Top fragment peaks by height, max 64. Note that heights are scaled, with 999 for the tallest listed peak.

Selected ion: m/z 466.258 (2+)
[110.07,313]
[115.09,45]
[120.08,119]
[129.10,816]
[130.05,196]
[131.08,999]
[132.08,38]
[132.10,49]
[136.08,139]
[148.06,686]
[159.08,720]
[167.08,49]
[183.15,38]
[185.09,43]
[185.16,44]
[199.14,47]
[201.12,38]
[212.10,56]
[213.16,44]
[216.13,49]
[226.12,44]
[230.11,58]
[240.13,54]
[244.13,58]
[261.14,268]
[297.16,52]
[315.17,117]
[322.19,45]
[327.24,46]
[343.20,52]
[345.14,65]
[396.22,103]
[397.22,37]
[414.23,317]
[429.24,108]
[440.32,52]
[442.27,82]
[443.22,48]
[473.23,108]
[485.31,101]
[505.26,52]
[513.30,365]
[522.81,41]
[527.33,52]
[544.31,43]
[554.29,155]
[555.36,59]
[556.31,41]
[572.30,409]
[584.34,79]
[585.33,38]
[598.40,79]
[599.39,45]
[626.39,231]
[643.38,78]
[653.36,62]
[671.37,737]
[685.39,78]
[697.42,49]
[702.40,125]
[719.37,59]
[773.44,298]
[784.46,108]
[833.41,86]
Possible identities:
1. SAADKVVIE (prob. 0.99)
Modifications: none; Molecular formula: C40H70N10O15; Monoisotopic mass: 930.5022 Da; Bonds covered: 7 of 8; Neutral mass: 930.501 Da
Ion assignments:
[110.07,313] (n/a)
[115.09,45] (n/a)
[120.08,119] (n/a)
[129.10,816] (n/a)
[130.05,196] (y1-H2O)
[131.08,999] (a2)
[132.08,38] (n/a)
[132.10,49] (n/a)
[136.08,139] (n/a)
[148.06,686] (y1)
[159.08,720] (b2)
[167.08,49] (n/a)
[183.15,38] (n/a)
[185.09,43] (n/a)
[185.16,44] (int(VI-CO))
[199.14,47] (int(VV))
[201.12,38] (n/a)
[212.10,56] (b3-H2O)
[213.16,44] (int(VI))
[216.13,49] (int(DK-CO))
[226.12,44] (n/a)
[230.11,58] (b3)
[240.13,54] (n/a)
[244.13,58] (int(DK))
[261.14,268] (y2)
[297.16,52] (n/a)
[315.17,117] (int(ADK))
[322.19,45] (n/a)
[327.24,46] (int(KVV))
[343.20,52] (int(DKV))
[345.14,65] (b4)
[396.22,103] (n/a)
[397.22,37] (n/a)
[414.23,317] (y8-NH3++)
[429.24,108] (n/a)
[440.32,52] (int(KVVI))
[442.27,82] (int(DKVV))
[443.22,48] (n/a)
[473.23,108] (b5)
[485.31,101] (n/a)
[505.26,52] (n/a)
[513.30,365] (n/a)
[522.81,41] (n/a)
[527.33,52] (n/a)
[544.31,43] (n/a)
[554.29,155] (b6-H2O)
[555.36,59] (n/a)
[556.31,41] (n/a)
[572.30,409] (b6)
[584.34,79] (n/a)
[585.33,38] (n/a)
[598.40,79] (n/a)
[599.39,45] (n/a)
[626.39,231] (n/a)
[643.38,78] (a7)
[653.36,62] (b7-H2O)
[671.37,737] (b7)
[685.39,78] (n/a)
[697.42,49] (n/a)
[702.40,125] (y6)
[719.37,59] (n/a)
[773.44,298] (y7)
[784.46,108] (b8)
[833.41,86] (n/a)

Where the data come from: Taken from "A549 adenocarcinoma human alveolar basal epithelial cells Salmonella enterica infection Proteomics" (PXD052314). Species in the dataset: Escherichia coli and Homo sapiens. The study asks whether proteasome-derived peptides act as antimicrobial defense peptides and how proteasome composition changes during bacterial infection. A549 lung epithelial cells were infected with Salmonella enterica for 1 or 4 hours in triplicate and analysed by whole-cell shotgun proteomics, peptidomics of proteasome-derived peptides (MAPP) and proteasome pull-down proteomics. Sample details: strain: A549; material: cells. A protease was not used on the sample before the peptides were measured. Instrument: Orbitrap Exploris 480, HCD.